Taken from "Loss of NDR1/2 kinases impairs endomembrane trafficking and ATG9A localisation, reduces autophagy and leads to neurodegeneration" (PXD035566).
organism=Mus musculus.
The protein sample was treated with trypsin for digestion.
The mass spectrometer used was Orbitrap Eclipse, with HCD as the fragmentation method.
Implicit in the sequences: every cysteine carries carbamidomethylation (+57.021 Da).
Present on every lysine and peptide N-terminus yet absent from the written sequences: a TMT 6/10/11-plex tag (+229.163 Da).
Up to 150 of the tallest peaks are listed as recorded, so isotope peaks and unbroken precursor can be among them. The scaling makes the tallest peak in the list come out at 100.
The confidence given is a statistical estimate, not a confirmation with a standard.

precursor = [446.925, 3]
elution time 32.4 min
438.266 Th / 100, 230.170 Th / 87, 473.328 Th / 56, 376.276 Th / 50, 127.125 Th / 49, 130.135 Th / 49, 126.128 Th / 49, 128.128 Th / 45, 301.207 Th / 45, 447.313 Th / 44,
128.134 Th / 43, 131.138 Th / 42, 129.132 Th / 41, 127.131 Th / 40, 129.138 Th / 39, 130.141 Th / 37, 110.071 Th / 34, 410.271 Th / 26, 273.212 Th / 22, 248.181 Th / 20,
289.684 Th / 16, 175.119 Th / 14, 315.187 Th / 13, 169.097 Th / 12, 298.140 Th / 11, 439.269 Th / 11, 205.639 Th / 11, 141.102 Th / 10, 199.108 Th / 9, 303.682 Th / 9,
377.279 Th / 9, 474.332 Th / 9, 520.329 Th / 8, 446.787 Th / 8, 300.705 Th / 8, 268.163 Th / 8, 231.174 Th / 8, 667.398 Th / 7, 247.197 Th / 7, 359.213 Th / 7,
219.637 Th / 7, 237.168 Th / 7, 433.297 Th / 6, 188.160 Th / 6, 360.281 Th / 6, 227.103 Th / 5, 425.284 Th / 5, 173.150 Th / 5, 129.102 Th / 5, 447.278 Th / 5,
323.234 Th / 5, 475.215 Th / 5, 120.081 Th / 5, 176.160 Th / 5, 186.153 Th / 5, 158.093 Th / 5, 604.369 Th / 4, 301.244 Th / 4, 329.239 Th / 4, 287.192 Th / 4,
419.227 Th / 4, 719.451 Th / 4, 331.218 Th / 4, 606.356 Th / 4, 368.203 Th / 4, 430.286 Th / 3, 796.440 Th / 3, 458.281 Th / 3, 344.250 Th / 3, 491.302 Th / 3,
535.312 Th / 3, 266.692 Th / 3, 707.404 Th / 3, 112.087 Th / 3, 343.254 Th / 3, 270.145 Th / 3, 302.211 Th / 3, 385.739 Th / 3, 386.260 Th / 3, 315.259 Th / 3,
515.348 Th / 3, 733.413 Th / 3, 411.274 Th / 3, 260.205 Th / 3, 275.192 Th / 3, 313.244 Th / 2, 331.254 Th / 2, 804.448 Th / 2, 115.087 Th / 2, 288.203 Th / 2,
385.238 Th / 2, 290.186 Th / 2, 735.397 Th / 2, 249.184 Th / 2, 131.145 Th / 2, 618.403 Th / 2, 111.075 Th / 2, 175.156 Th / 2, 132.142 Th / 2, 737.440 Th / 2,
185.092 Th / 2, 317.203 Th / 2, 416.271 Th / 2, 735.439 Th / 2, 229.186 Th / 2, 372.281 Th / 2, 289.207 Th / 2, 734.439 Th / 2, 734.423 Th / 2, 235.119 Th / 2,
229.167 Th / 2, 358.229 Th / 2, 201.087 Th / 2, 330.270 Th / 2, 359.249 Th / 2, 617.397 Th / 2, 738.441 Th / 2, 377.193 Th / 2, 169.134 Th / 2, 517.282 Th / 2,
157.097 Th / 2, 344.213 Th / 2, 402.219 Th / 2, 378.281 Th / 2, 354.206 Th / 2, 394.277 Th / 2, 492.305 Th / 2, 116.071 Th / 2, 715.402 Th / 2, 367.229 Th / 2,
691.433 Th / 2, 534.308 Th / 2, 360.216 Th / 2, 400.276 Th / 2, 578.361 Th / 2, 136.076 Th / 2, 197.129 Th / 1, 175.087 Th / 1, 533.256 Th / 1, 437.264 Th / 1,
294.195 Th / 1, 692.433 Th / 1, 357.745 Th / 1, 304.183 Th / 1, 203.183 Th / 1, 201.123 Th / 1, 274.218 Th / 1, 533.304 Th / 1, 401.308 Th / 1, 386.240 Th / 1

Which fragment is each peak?
376.276 is y1, 473.328 is y2, 237.168 is y2++, 604.369 is y3, 733.413 is y4, 804.448 is y5, 301.207 is b1, 438.266 is b2, 219.637 is b2++, 268.163 is b3++, 606.356 is b4, 303.682 is b4++, 735.397 is b5, 368.203 is b5++, 359.249 is y1-NH3, 715.402 is y4-H2O, 273.212 is a1, 410.271 is a2, 578.361 is a4, 707.404 is a5, 141.102 is int PA-CO, 169.097 is int PA, 201.087 is int AE, 235.119 is int HP, 298.140 is int PAE, 110.071 is immonium H, 230.170 is intact tag, 126.128 is reporter, 127.125 is reporter, 127.131 is reporter, 128.128 is reporter, 128.134 is reporter, 129.132 is reporter, 129.138 is reporter, 130.135 is reporter, 130.141 is reporter, 131.138 is reporter, 131.145 is reporter, 111.075 is immonium H M+1, 132.142 is reporter M+1, 231.174 is intact tag M+1, 274.218 is a1 M+1, 302.211 is b1 M+1, 304.183 is b4++ M+1, 377.279 is y1 M+1, 378.281 is y1 M+2, 411.274 is a2 M+1, 439.269 is b2 M+1, 474.332 is y2 M+1

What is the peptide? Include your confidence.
{"AHPAEMPK": "secure"}

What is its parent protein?
LIM domain only 7 (Lmo7, A0AAQ4VMW3), residues 783 to 790.

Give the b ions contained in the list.
b1, b2, b3, b4 and b5.

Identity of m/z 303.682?
The m/z 303.682 peak is b4++, meaning the first 4 residues (AHPA), charge 2+.

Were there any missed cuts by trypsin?
There are none.